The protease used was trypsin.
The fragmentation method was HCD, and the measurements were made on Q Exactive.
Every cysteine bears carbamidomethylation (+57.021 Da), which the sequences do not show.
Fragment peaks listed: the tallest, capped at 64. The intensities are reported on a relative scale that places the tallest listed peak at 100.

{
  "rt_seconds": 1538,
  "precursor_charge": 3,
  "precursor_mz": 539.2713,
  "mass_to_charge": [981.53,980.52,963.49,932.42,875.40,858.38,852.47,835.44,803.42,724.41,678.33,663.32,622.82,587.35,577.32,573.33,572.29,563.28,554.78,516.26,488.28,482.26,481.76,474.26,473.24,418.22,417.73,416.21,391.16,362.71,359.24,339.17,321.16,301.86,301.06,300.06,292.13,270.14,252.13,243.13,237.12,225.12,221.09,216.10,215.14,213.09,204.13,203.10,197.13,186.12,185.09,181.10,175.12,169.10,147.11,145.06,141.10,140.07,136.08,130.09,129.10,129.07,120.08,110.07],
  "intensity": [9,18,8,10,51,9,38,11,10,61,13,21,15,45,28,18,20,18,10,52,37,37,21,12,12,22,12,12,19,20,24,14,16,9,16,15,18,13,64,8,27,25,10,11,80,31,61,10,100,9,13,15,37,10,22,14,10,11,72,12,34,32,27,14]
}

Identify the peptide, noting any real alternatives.
EIETYQQHVEALR (0.90)

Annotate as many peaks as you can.
215.14 -> a2, 136.08 -> imm Y, 724.41 -> y6, 587.35 -> y5, 852.47 -> y7, 482.26 -> y8-NH3 2+, 175.12 -> y1, 488.28 -> y4, 225.12 -> b2-H2O, 359.24 -> y3, 418.22 -> y7-NH3 2+, 481.76 -> y8-H2O 2+, 572.29 -> y9 2+, 362.71 -> y6 2+, 292.13 -> internal YQ, 980.52 -> y8, 622.82 -> y10 2+, 110.07 -> imm H, 678.33 -> y11-H2O 2+, 417.73 -> y7-H2O 2+, 835.44 -> y7-NH3, 243.13 -> b2, 963.49 -> y8-NH3

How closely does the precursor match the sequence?
A theoretical m/z of 539.2740 puts the error at -5.0 ppm.